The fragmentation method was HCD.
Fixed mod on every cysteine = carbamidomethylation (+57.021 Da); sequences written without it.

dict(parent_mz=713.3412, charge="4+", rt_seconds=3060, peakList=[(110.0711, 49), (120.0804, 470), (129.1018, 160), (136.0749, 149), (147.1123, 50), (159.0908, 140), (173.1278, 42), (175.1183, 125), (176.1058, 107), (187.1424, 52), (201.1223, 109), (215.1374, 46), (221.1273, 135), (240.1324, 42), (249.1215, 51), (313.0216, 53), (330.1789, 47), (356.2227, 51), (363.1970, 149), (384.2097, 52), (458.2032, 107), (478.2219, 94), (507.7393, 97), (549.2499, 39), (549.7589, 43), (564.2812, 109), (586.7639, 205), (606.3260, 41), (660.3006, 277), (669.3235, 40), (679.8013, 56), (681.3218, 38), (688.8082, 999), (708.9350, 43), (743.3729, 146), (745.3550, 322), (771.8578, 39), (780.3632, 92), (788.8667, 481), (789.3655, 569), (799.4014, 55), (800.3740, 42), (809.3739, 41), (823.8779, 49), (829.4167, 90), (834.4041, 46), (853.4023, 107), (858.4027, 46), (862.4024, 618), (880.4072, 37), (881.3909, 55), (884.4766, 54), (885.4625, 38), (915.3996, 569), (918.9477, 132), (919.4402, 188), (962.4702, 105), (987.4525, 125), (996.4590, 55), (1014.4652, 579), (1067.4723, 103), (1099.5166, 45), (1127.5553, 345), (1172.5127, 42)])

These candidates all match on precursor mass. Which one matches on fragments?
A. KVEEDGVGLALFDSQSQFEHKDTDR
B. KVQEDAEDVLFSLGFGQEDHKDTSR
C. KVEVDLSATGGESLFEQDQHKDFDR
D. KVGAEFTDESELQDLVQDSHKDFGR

Answer B: KVQEDAEDVLFSLGFGQEDHKDTSR.

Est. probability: 0.99
What each peak is:
| m/z | ion |
|---|---|
| 175.1183 | y1 |
| 363.1970 | y3 |
| 478.2219 | y4 |
| 606.3260 | y5 |
| 743.3729 | y6 |
| 858.4027 | y7 |
| 987.4525 | y8 |
| 1172.5127 | y10 |
| 586.7639 | y10++ |
| 660.3006 | y11++ |
| 688.8082 | y12++ |
| 745.3550 | y13++ |
| 788.8667 | y14++ |
| 862.4024 | y15++ |
| 918.9477 | y16++ |
| 789.3655 | y21+++ |
| 356.2227 | b3 |
| 800.3740 | b7 |
| 915.3996 | b8 |
| 458.2032 | b8++ |
| 1014.4652 | b9 |
| 507.7393 | b9++ |
| 1127.5553 | b10 |
| 564.2812 | b10++ |
| 681.3218 | b12++ |
| 549.2499 | y9-H2O++ |
| 679.8013 | y12-H2O++ |
| 780.3632 | y14-NH3++ |
| 853.4023 | y15-H2O++ |
| 996.4590 | b9-H2O |
| 173.1278 | int(SL-CO) |
| 201.1223 | int(SL) |
| 110.0711 | Imm-H |
| 120.0804 | Imm-F |